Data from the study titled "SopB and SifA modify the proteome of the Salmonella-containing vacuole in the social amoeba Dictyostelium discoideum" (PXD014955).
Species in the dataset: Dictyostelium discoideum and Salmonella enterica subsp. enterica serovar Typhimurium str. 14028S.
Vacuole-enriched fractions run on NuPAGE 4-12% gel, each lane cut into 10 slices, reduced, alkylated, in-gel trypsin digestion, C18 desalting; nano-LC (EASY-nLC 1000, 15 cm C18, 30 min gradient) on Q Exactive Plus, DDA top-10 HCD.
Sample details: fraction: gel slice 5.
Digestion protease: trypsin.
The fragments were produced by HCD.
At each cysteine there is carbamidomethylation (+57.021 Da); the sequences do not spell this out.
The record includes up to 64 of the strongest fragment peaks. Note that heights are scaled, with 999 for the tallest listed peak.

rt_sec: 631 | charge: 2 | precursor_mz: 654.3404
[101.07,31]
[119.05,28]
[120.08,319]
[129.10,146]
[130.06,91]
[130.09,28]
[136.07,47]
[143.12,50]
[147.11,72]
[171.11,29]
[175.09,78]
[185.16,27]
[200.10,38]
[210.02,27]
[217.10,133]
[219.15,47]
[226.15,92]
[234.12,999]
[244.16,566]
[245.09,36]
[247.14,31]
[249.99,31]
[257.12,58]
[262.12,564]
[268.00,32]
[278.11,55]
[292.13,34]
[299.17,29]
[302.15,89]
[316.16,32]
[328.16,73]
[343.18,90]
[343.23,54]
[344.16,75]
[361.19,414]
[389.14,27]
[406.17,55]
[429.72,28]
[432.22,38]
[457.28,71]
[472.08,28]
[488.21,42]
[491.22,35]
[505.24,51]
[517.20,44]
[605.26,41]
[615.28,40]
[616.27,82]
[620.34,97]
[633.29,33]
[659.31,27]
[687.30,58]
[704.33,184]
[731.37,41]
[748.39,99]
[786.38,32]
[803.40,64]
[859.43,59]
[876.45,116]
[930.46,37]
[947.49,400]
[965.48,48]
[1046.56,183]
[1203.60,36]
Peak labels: 234.12 is a2, 244.16 is y2, 262.12 is b2, 361.19 is b3, 947.49 is y8, 120.08 is imm F, 1046.56 is y9, 129.10 is y1-H2O, 876.45 is y7, 748.39 is y6, 620.34 is y5, 226.15 is y2-H2O, 343.18 is b3-H2O, 344.16 is b3-NH3, 328.16 is internal AQQ, 147.11 is y1, 457.28 is y4, 859.43 is y7-NH3, 257.12 is internal QQ, 278.11 is internal YN, 406.17 is internal QYN, 343.23 is y3, 505.24 is internal QYNV, 143.12 is internal VA-CO, 136.07 is imm Y, 219.15 is internal FV-CO, 731.37 is y6-NH3, 432.22 is b4, 200.10 is internal AQ, 930.46 is y8-NH3, 245.09 is b2-NH3, 491.22 is internal AQQY, 292.13 is internal QY, 101.07 is imm Q, 247.14 is internal FV, 299.17 is internal VAQ, 171.11 is internal VA, 130.09 is y1-NH3
Peptide matches:
- NFVAQQYNVPK, 99%
Modifications: none
Formula: C60H90N16O17
Calculated monoisotopic mass: 1306.6670 Da
Mass error: -0.6 ppm
Intensity explained: 79%
Backbone bonds with an ion: 9 of 10
Source protein: Serine protease K12H4.7 (DDB_G0293014, Q54CF7)
Position in protein: 156-166
Protein's organism: Dictyostelium discoideum
Measured neutral mass: 1306.666 Da
Order taken from the database: N1-F2